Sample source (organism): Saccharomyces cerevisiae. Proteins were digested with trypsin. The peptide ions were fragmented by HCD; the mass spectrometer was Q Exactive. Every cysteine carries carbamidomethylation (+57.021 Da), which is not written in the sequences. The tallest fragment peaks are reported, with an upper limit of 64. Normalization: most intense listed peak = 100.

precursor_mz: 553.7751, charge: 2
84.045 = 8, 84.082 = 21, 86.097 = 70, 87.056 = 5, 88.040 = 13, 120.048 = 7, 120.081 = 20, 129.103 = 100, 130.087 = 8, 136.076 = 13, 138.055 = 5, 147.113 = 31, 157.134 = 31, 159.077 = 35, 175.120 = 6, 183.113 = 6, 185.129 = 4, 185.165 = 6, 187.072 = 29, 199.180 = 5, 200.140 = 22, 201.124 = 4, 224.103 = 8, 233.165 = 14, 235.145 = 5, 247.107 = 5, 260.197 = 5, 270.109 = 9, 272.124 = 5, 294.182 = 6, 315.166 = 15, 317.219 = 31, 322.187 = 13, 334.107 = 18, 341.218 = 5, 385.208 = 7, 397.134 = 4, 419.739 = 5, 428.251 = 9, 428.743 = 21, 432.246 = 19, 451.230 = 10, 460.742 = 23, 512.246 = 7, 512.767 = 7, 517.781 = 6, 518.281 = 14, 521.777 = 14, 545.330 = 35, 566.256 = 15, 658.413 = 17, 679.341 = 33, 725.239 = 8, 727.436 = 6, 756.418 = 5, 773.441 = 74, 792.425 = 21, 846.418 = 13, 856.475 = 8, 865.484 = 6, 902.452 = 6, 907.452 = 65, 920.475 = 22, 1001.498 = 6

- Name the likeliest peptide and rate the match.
  DAM[Oxidation]N[Deamidated]LLDGIK - 0.99

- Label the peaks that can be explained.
  129.103 y1-H2O; 773.441 y7; 86.097 immonium L/I; 545.330 y5; 159.077 a2; 147.113 y1; 317.219 y3; 187.072 b2; 460.742 y8++; 920.475 y8; 84.082 immonium K-NH3; 428.743 y8-CH4SO++; 432.246 y4; 334.107 b3; 658.413 y6; 521.777 precursor-CH4SO++; 88.040 a1; 270.109 b3-CH4SO; 130.087 y1-NH3; 856.475 y8-CH4SO; 756.418 y7-NH3; 260.197 y2

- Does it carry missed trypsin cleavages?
  None present.

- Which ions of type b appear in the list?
  b2 and b3.

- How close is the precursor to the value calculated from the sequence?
  We calculate m/z 553.7735, so the error is +2.8 ppm.